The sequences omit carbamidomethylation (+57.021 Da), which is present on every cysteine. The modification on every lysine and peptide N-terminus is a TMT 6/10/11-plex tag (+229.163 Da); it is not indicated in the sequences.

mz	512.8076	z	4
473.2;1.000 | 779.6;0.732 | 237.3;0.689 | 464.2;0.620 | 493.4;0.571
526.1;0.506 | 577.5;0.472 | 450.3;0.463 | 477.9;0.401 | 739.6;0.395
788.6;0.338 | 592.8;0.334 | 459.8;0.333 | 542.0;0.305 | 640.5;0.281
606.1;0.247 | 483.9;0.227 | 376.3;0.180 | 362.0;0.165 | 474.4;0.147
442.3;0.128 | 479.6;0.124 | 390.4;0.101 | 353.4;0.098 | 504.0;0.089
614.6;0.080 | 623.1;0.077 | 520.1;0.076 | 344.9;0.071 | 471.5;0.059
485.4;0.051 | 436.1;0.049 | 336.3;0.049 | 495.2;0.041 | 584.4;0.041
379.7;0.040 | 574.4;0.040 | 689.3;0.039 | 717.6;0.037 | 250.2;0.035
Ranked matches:
- KTPLALAGS(+79.97)PTPK - 0.98
Precursor mass error: -1.9 ppm | Explained intensity: 46% | Cleavages seen: 8 of 12 | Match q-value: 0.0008 | Residues the ladder does not order: K1-T2, P3-A5, S9-P10
Fragment annotation: 376.3 y1, 473.2 y2, 237.3 y2++, 574.4 y3, 483.9 y7++, 344.9 b2++, 485.4 b5++, 542.0 b6++, 577.5 b7++, 606.1 b8++, 788.6 b11++, 640.5 b9-H3PO4++, 739.6 b11-H3PO4++, 474.4 y2 iso1

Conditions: The sample was obtained from Homo sapiens. The sample: strain: HEK293T; material: cells; extract: phosphopeptide enrichment (Fe-NTA); fraction: 1. Cleavage enzyme: trypsin. The mass spectrometer used was Orbitrap Fusion Lumos, with CID as the fragmentation method. Fragment m/z values are accurate only to about 0.5.